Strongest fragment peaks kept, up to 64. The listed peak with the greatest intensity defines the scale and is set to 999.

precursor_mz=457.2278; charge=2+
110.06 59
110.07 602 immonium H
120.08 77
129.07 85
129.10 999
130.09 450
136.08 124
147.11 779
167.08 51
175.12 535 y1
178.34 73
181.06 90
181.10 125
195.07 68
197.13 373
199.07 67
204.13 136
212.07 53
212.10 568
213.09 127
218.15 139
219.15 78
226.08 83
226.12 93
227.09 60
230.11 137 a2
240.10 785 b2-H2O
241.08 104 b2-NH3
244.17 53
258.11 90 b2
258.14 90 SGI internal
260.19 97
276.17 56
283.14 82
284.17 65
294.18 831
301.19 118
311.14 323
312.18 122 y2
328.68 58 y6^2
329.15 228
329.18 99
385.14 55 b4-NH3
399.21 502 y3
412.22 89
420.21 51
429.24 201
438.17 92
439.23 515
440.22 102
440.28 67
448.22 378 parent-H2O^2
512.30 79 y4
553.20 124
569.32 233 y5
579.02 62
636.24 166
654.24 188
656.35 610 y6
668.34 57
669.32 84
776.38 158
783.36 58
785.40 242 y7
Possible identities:
1) QESGISHR	very strong, 99%
Elemental formula: C36H60N14O14
Monoisotopic mass: 912.4413 Da
Explained intensity: 35%
Bonds covered: 7 of 7
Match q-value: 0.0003
Source protein: Regulator of nonsense transcripts 3B (UPF3B, Q9BZI7)
Position in protein: 470-477
Observed mass: 912.441 Da
Order not shown by the fragments: none

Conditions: The sample analysed here came from Homo sapiens. Experimental condition: strain: HEK293T; material: cells; genotype: control vector; treatment: control (empty vector); extract: anti-Flag immunoprecipitation. Digestion enzyme: trypsin. Fragmentation: HCD; instrument: Orbitrap Fusion Lumos.